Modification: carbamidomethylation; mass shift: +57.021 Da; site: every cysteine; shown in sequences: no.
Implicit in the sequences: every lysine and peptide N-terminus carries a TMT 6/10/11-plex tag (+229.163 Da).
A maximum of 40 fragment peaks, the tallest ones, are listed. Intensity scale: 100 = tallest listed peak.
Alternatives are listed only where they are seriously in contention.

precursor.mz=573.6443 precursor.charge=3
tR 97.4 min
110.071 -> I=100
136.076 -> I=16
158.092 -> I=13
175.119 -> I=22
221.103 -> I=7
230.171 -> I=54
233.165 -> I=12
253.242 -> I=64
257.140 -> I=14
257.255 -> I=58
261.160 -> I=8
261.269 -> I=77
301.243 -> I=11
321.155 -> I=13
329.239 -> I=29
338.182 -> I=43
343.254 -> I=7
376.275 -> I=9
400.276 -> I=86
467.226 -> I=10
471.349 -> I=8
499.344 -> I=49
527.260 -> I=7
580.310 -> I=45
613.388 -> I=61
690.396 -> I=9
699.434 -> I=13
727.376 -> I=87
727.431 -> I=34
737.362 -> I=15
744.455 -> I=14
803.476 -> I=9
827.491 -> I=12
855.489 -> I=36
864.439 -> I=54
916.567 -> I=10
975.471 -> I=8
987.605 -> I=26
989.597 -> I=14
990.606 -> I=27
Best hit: VAVNNQHFLEYR, probability 99%
Modified residues: only the fixed ones
Calculated mass: 1717.9103 Da
Error: +0.5 ppm
Matched intensity: 70%
Cleavages seen: 11 of 11
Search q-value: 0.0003
Observed mass: 1717.911 Da
Order taken from the database: none
Peaks accounted for:
110.071 immonium H
136.076 immonium Y
158.092 y1-NH3
175.119 y1
230.171 intact tag
233.165 internal FL-CO
261.160 internal FL
301.243 a1
321.155 y2-NH3
329.239 b1
338.182 y2
400.276 b2
467.226 y3
471.349 a3
499.344 b3
527.260 internal HFLE
580.310 y4
613.388 b4
699.434 a5
727.376 y5
727.431 b5
827.491 a6
855.489 b6
864.439 y6
975.471 y7-NH3

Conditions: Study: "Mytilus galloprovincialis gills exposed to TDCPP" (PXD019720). The sample originates from Mytilus galloprovincialis. Proteins were digested with trypsin. What were the spectra measured on? LTQ Orbitrap Elite.